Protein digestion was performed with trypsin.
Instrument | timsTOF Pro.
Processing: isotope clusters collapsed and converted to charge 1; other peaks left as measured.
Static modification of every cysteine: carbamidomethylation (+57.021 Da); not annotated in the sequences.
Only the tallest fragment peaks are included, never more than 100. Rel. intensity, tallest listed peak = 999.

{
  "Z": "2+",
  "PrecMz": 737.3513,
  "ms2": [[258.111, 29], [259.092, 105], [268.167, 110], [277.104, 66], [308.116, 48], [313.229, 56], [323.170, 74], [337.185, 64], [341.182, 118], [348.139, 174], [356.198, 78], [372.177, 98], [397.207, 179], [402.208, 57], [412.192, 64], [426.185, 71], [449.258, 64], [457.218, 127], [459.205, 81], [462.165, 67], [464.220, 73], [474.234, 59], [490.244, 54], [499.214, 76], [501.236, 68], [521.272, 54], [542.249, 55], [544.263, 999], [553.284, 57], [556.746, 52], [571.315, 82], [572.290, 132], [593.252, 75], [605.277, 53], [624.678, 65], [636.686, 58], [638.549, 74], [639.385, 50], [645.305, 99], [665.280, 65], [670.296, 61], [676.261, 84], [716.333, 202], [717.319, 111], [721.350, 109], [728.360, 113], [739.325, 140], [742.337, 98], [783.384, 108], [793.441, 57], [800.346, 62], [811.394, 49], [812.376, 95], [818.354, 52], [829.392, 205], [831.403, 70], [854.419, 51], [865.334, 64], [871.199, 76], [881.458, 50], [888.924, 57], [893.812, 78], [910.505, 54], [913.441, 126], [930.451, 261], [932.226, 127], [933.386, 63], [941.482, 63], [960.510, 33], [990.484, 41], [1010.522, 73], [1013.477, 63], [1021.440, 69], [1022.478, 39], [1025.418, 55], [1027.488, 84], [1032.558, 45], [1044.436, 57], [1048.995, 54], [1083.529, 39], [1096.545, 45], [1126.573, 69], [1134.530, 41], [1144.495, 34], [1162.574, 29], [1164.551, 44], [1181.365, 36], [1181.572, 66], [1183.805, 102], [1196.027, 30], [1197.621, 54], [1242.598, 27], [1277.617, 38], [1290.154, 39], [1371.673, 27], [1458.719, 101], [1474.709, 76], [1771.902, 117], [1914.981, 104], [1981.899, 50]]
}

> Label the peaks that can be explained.
- y2, 277.104
- y3, 348.139
- y5, 544.263
- y6, 645.305
- b4, 459.205
- b7, 829.392
- b8, 930.451
- b9, 1027.488
- b10, 1126.573
- b11, 1197.621
- y2-H2O, 259.092
- b7-H2O, 811.394
- b7-NH3, 812.376
- prec-H2O^2, 728.360
- int(PVA), 268.167
- int(ELE), 372.177
- int(PVAE), 397.207

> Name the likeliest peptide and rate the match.
* SELEEQLTPVAEE - 99%

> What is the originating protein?
Apolipoprotein E (APOE, P02649), residues 94 to 106.